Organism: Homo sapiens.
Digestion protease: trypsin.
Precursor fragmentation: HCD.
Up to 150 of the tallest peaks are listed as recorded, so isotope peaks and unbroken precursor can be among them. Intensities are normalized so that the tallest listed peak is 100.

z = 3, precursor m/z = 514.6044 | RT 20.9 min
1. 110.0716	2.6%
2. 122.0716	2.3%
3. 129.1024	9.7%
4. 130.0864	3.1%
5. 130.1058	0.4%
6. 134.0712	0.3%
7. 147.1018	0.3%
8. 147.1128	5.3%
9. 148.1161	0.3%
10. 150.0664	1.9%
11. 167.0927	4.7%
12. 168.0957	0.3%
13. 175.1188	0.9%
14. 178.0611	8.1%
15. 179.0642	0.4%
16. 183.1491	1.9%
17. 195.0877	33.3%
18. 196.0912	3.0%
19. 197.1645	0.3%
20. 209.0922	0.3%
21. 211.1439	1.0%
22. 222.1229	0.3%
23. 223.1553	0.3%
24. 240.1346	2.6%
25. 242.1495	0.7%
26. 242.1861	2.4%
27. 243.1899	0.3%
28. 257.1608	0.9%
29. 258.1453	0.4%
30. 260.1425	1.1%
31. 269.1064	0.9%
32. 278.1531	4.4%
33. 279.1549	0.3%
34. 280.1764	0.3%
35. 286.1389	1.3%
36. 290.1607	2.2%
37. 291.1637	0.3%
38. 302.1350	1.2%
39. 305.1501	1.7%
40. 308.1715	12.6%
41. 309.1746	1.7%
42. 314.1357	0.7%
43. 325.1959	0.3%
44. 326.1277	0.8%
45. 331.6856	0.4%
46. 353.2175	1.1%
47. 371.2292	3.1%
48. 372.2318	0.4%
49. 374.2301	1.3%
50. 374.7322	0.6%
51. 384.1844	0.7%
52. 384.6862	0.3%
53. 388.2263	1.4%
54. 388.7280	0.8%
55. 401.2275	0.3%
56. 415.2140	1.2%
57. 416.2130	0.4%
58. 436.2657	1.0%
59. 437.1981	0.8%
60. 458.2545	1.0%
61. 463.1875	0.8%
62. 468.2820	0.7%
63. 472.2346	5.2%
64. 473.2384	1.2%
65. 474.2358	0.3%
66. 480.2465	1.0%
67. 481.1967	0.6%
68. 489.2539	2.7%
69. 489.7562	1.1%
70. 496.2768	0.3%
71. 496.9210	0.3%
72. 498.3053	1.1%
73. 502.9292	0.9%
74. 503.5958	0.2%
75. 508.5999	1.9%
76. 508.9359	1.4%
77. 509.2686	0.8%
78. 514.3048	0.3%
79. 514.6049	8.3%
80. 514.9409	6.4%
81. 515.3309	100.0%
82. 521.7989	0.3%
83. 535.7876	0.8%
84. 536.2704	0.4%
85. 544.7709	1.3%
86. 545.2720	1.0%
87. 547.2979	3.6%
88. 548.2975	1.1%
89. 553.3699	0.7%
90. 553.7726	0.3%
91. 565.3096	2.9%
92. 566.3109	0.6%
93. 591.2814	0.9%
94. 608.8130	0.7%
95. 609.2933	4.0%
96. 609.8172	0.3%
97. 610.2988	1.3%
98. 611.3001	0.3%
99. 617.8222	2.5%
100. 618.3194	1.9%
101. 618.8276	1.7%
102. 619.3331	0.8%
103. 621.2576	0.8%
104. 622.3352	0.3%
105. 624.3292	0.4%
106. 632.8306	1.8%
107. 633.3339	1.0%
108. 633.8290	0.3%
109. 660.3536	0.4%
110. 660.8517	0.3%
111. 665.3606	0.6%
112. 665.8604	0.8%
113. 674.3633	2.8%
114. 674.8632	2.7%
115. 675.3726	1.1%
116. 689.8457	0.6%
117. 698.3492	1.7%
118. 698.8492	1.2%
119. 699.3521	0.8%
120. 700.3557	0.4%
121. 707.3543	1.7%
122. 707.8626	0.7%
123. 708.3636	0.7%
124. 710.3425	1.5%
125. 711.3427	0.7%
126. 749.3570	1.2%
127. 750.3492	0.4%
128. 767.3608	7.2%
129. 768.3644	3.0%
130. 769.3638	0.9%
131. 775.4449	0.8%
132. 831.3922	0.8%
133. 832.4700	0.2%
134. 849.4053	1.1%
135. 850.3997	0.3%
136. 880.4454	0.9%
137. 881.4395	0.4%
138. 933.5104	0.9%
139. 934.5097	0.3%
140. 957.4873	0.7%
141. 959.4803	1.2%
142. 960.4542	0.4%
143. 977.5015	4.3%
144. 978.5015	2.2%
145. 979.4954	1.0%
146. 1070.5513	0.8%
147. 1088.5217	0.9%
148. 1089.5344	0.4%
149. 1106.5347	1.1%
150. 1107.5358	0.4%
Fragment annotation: [(147.1128, "y1 +K"), (278.1531, "y2 +M"), (415.2140, "y3 +H"), (472.2346, "y4 +G"), (609.2933, "y5 +H"), (305.1501, "y5^2+"), (710.3425, "y6 +T"), (767.3608, "y7 +G"), (384.1844, "y7^2+"), (880.4454, "y8 +L"), (977.5015, "y9 +P"), (489.2539, "y9^2+"), (1106.5347, "y10 +E"), (553.7726, "y10^2+"), (617.8222, "y11^2+ +K"), (674.3633, "y12^2+ +I"), (195.0877, "b2 +GH"), (308.1715, "b3 +I"), (436.2657, "b4 +K"), (565.3096, "b5 +E"), (331.6856, "b6^2+ +P"), (775.4449, "b7 +L"), (388.2263, "b7^2+"), (832.4700, "b8 +G"), (933.5104, "b9 +T"), (535.7876, "b10^2+ +H"), (632.8306, "b12^2+ +GH"), (698.3492, "b13^2+ +M"), (129.1024, "y1-H2O"), (130.0864, "y1-NH3"), (260.1425, "y2-H2O"), (749.3570, "y7-H2O"), (959.4803, "y9-H2O"), (480.2465, "y9-H2O^2+"), (1088.5217, "y10-H2O"), (544.7709, "y10-H2O^2+"), (608.8130, "y11-H2O^2+"), (665.3606, "y12-H2O^2+"), (290.1607, "b3-H2O"), (547.2979, "b5-H2O"), (458.2545, "b9-H2O^2+"), (167.0927, "a2"), (280.1764, "a3"), (508.5999, "precursor-H2O^3+"), (514.6049, "precursor^3+"), (183.1491, "int PL-CO"), (211.1439, "int PL"), (240.1346, "int KE-H2O"), (242.1861, "int IK"), (258.1453, "int KE"), (269.1064, "int HM"), (326.1277, "int GHM"), (353.2175, "int IKE-H2O"), (371.2292, "int IKE"), (463.1875, "int HGHM"), (468.2820, "int IKEP"), (110.0716, "immonium H"), (130.1058, "y1-H2O M+1"), (148.1161, "y1 M+1"), (168.0957, "a2 M+1"), (196.0912, "b2 M+1"), (243.1899, "int IK M+1"), (279.1549, "y2 M+1"), (291.1637, "b3-H2O M+1"), (309.1746, "b3 M+1"), (372.2318, "int IKE M+1"), (384.6862, "y7^2+ M+1"), (388.7280, "b7^2+ M+1"), (473.2384, "y4 M+1"), (489.7562, "y9^2+ M+1"), (508.9359, "precursor-H2O^3+ M+1"), (509.2686, "precursor-H2O^3+ M+2"), (514.9409, "precursor^3+ M+1"), (545.2720, "y10-H2O^2+ M+1"), (548.2975, "b5-H2O M+1"), (566.3109, "b5 M+1"), (610.2988, "y5 M+1"), (611.3001, "y5 M+2"), (618.3194, "y11^2+ M+1"), (633.3339, "b12^2+ M+1"), (665.8604, "y12-H2O^2+ M+1"), (674.8632, "y12^2+ M+1"), (698.8492, "b13^2+ M+1"), (699.3521, "b13^2+ M+2"), (711.3427, "y6 M+1"), (768.3644, "y7 M+1"), (769.3638, "y7 M+2"), (934.5097, "b9 M+1"), (978.5015, "y9 M+1"), (1089.5344, "y10-H2O M+1"), (1107.5358, "y10 M+1")]
ID: GHIKEPLGTHGHMK
Confidence in the match: 0.99
Modified residues: none
Molecular formula: C67H108N22O18S
Monoisotopic mass: 1540.7933 Da
Mass error: -1.2 ppm
Share of listed intensity explained: 58%
Protein match: Pre-rRNA-processing protein TSR1 homolog (TSR1, Q2NL82)
Taxon: Homo sapiens
Measured neutral mass: 1540.791 Da
Residues whose order the peaks leave open: G1-H2